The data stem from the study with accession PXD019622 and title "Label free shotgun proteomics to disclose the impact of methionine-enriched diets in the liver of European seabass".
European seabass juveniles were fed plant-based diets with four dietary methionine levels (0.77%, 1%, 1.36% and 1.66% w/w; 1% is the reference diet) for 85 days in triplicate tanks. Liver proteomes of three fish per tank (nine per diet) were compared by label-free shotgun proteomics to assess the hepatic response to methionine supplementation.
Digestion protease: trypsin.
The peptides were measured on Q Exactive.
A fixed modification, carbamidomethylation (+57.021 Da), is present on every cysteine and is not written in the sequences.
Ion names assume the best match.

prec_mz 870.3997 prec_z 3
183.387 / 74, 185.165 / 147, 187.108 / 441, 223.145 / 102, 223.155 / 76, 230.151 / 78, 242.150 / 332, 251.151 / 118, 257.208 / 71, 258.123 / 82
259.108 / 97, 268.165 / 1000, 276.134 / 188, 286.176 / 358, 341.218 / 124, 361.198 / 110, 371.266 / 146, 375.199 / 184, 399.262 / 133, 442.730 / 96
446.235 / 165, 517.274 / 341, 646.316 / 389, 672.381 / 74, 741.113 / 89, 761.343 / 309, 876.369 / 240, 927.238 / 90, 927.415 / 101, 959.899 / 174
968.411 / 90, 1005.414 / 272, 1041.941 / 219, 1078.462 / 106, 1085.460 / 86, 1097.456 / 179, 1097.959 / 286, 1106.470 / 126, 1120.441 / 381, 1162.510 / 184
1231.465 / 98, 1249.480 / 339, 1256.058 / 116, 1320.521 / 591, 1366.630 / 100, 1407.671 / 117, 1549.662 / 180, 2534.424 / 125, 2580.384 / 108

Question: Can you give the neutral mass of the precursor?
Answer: 2608.177 Da, found by subtracting 1.00728 from the m/z and multiplying the difference by 3.

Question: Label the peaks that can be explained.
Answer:
y3 +AER: 375.199
y4 +A: 446.235
y5 +A: 517.274
y6 +E: 646.316
y7 +D: 761.343
y8 +D: 876.369
y9 +E: 1005.414
y10 +D: 1120.441
y11 +E: 1249.480
y12 +A: 1320.521
y14 +TK: 1549.662
y17 2+ +QEE: 968.411
y18 2+ +F: 1041.941
y20 2+ +IQ: 1162.510
b2 +VS: 187.108
b3 +V: 286.176
b4 +I: 399.262
y11-H2O: 1231.465
y17-NH3 2+: 959.899
y19-NH3 2+: 1097.456
b3-H2O: 268.165
a4: 371.266
int TK: 230.151
int IQ: 242.150
int QF: 276.134
int VIQ: 341.218
y19-NH3 2+ M+1: 1097.959

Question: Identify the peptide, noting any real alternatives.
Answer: VSVIQFQEETKAEDEDDEAAAER
Probability: 99%

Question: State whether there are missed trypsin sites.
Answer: The chain stayed uncut after K11, which makes 1.

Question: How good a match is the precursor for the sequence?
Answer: Using the theoretical m/z of 870.3998, one obtains an error of -0.1 ppm.

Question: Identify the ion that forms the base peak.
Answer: Ion b3-H2O is the peak at m/z 268.165: the first 3 residues (VSV), charge 1+ after loss of water.